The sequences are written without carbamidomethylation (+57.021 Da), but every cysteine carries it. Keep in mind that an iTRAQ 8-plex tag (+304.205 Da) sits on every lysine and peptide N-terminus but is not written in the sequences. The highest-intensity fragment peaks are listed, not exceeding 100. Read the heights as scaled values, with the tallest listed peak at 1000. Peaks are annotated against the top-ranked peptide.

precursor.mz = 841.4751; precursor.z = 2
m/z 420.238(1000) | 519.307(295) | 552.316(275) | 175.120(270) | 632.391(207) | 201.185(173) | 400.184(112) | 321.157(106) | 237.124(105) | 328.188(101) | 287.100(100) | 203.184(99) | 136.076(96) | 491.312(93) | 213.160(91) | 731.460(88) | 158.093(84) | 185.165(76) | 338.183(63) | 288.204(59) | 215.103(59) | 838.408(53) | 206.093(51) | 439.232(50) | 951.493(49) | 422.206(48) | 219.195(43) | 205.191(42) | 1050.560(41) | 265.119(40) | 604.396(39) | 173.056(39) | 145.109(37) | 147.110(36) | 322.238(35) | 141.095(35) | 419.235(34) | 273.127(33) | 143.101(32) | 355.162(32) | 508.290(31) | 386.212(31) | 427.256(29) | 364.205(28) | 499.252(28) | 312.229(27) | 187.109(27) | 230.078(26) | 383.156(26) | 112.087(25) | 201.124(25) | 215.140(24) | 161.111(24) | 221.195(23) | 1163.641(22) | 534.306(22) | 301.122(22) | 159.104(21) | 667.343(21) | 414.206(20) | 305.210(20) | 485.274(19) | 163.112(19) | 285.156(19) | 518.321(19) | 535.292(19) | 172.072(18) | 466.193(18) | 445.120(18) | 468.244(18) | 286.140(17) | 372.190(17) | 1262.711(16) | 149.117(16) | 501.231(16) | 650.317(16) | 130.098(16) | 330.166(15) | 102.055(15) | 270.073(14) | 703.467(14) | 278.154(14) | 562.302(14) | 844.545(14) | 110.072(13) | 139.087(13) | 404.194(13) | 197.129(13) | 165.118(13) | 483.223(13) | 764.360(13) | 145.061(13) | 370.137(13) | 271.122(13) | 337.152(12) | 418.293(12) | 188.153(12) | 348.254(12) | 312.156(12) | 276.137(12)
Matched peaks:
b1+: 420.238
b2+: 519.307
y4+: 552.316
y1+: 175.120
b3+: 632.391
internal-IGND: 400.184
y2-NH3+: 321.157
internal-TY-CO: 237.124
internal-GND: 287.100
imm. Y: 136.076
a2+: 491.312
internal-VI: 213.160
b4+: 731.460
y1-NH3+: 158.093
internal-VI-CO: 185.165
y2+: 338.183
y7+: 838.408
y3+: 439.232
y8+: 951.493
y3-NH3+: 422.206
y9+: 1050.560
internal-TY: 265.119
a3+: 604.396
internal-VIV: 312.229
internal-ND: 230.078
imm. R-NH3: 112.087
internal-IT: 215.140
y10+: 1163.641
y4-H2O+: 534.306
y5+: 667.343
whole tag: 305.210
internal-IGN: 285.156
y4-NH3+: 535.292
internal-GN: 172.072
y11+: 1262.711
y5-NH3+: 650.317
internal-DIT: 330.166
a4+: 703.467
b5+: 844.545
internal-IT-H2O: 197.129
y6-NH3+: 764.360
internal-DIT-H2O: 312.156
Peptide candidates:
* DVIVIGNDITYR - near certain, 99%
Monoisotopic mass: 1680.9353 Da | Precursor mass error: +0.2 ppm | Intensity explained: 69% | Cleavages seen: 10 of 11 | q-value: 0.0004 | Neutral mass: 1680.936 Da

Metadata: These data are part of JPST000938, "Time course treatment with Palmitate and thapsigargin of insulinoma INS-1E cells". The sample was prepared from Rattus rattus. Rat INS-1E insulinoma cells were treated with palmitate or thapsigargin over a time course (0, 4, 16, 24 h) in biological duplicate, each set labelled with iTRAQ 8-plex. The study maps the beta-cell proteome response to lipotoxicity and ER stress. Conditions of this sample: material: INS-1E insulinoma cells; strain: INS-1E. The enzyme used for digestion was trypsin. Precursors were fragmented using HCD; instrument: LTQ Orbitrap Velos.